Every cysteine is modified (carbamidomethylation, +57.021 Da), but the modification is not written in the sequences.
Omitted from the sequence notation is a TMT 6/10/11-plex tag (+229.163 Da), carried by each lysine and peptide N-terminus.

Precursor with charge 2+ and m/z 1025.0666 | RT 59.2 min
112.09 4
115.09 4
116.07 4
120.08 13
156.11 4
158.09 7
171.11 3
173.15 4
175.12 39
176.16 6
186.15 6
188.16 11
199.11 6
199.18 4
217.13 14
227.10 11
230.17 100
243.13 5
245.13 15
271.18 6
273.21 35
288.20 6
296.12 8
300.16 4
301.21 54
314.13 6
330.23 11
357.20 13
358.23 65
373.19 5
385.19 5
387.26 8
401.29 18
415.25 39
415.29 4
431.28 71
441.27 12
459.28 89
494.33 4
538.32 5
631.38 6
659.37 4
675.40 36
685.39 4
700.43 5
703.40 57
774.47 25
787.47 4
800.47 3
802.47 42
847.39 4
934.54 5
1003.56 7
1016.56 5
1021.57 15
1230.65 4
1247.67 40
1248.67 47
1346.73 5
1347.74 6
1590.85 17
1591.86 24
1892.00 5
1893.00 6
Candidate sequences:
#1 AGTPFVPESFSGLELLR [almost certain, 99%]
Molecular formula: C92[13C]4H150N21[15N]O27
Precursor mass error: +2.0 ppm
Share of listed intensity explained: 86%
Bonds covered: 12 of 16
Protein match: Myozenin-3 (Myoz3, Q8R4E4)
Location: 207-223
Measured neutral mass: 2048.119 Da
Termini: one end was not made by the enzyme
Fragment assignments: whole tag 230.17, b3 459.28, a3 431.28, b2 358.23, b5 703.40, b1 301.21, y11 iso1 1248.67, b6 802.47, y11 1247.67, y1 175.12, a5 675.40, a1 273.21, a6 774.47, y14 iso1 1591.86, y3 401.29, y14 1590.85, internal PF 245.13, y9 1021.57, internal PF-CO 217.13, immonium F 120.08, b3-H2O 441.27, a2 330.23, internal PE 227.10, internal PES-H2O 296.12, y9-H2O 1003.56, y1-NH3 158.09, y2-NH3 271.18, internal PES 314.13, y12 iso1 1347.74, internal TP 199.11, y2 288.20, y6 700.43, y12 1346.73, internal LE 243.13, precursor-NH3 2+ 1016.56, y8 934.54, b4-H2O 538.32, b5-H2O 685.39, y11-NH3 1230.65, y7 787.47, immonium R-NH3 112.09, internal GLE 300.16, internal GL 171.11

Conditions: Sample source (organism): Mus musculus. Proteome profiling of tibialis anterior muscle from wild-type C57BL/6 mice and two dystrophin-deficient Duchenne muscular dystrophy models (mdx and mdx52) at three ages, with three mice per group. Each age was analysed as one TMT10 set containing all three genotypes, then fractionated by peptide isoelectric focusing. The sample: strain: C57BL/6 background; material: tibialis anterior muscle; health: mixed: healthy and Duchenne muscular dystrophy models; time: 16 weeks of age; multiplexed genotypes: wild type, mdx, mdx52 (3 mice each); fraction: IEF fraction 51. Proteins were cut into peptides with trypsin. Instrument and fragmentation method: Q Exactive, HCD.